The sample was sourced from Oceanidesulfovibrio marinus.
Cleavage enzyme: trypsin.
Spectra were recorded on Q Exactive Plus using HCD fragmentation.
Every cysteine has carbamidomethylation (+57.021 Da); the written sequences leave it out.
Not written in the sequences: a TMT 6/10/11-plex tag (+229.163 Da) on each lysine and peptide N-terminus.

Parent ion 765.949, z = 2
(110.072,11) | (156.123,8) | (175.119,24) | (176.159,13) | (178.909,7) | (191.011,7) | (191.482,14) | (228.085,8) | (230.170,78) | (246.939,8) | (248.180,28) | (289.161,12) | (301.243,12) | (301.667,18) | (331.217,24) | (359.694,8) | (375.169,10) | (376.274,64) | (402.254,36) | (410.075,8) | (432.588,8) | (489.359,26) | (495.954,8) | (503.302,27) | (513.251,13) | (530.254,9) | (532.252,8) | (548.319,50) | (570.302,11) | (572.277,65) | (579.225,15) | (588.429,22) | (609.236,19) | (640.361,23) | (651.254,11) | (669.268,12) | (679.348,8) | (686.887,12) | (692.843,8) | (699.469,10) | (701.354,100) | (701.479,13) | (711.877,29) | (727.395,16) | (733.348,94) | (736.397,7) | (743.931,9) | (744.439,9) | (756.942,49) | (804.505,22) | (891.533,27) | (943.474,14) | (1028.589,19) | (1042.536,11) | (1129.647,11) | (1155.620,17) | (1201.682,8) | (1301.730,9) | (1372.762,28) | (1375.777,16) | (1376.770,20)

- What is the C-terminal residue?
  Lysine [K].

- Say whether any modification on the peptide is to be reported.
  No, nothing to report.

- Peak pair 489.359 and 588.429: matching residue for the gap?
  The gap equals 99.070 and corresponds to valine (V), which has a residue mass of 99.068.

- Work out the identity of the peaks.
  376.27 y1 +K
489.36 y2 +L
588.43 y3 +V
804.51 y5 +SE
891.53 y6 +S
1028.59 y7 +H
1129.65 y8 +T
331.22 b1 +T
402.25 b2 +A
503.30 b3 +T
640.36 b4 +H
727.40 b5 +S
943.47 b7 +SE
1042.54 b8 +V
1155.62 b9 +L
756.94 parent-H2O(2+)
110.07 imm(H)
230.17 whole tag

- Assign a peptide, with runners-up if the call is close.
  TATHSSEVLK, probability 99%

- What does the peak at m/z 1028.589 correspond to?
  Identity of m/z 1028.589: y7 - the last 7 residues (HSSEVLK), charge 1+.

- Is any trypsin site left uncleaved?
  Missed cleavages: none.

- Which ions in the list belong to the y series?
  y1, y2, y3, y5, y6, y7 and y8.

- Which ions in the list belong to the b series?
  b1, b2, b3, b4, b5, b7, b8 and b9.